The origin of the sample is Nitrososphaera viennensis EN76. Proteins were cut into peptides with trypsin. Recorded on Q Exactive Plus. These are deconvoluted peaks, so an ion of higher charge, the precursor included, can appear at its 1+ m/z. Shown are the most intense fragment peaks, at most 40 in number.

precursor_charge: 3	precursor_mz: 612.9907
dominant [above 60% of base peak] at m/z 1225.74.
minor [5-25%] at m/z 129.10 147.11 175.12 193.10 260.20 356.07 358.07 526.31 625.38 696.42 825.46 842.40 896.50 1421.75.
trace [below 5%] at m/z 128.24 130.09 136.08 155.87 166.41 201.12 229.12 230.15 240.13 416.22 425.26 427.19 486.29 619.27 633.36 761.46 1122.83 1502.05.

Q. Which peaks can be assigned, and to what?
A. 175.12 y1; 230.15 b2; 416.22 b4; 425.26 y3; 427.19 internal PGTGN; 526.31 y4; 625.38 y5; 696.42 y6; 825.46 y7; 842.40 b9; 896.50 y8; 1421.75 y14

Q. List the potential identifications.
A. {"TKGEPGTGNVAEAVTHIR": "98%"}

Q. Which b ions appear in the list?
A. b2, b4 and b9.

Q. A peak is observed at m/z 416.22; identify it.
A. That's b4 at m/z 416.22, in other words the first 4 residues (TKGE), charge 1+.

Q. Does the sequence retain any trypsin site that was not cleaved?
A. Yes: after K2 (1 in all).